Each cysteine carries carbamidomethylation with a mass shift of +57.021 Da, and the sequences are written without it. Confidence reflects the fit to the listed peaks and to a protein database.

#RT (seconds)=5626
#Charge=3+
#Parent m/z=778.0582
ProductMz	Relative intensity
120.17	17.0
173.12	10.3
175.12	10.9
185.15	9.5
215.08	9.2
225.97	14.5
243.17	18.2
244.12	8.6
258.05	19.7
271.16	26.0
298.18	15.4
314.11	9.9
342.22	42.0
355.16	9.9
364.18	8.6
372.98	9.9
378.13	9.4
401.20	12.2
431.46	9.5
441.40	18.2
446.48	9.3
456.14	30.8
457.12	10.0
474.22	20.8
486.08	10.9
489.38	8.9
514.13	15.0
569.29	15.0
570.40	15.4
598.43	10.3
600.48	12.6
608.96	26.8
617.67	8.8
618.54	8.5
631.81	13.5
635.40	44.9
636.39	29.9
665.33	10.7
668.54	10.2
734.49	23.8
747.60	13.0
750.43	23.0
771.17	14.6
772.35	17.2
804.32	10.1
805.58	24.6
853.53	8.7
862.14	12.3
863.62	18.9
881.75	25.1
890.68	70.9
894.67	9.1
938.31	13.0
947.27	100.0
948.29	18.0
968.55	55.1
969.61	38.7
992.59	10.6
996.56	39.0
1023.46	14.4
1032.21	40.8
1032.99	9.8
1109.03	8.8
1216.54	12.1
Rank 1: AEAEIIQTFLPQQLDEAEMR
How sure: 90%
Precursor error: +4.8 ppm | Protein match: Glutamyl-tRNA amidotransferase (BK022_14380, A0A1S1P4J9)
Peaks accounted for: 175.12 y1 | 635.40 y5 | 750.43 y6 | 863.62 y7 | 1216.54 y10 | 608.96 y10++ | 665.33 y11++ | 853.53 y14++ | 401.20 b4 | 489.38 y4-NH3 | 598.43 b11-H2O++ | 173.12 a2 | 772.35 prec-H2O+++ | 120.17 F immonium

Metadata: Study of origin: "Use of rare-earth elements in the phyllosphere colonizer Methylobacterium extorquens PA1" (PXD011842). Organism(s): Methylorubrum extorquens PA1. The sample: strain: PA1; material: bacterial cells. Proteolysis: trypsin. Acquisition details: instrument Orbitrap Fusion, fragmentation HCD. MS2 resolution: low (0.5 m/z tolerance).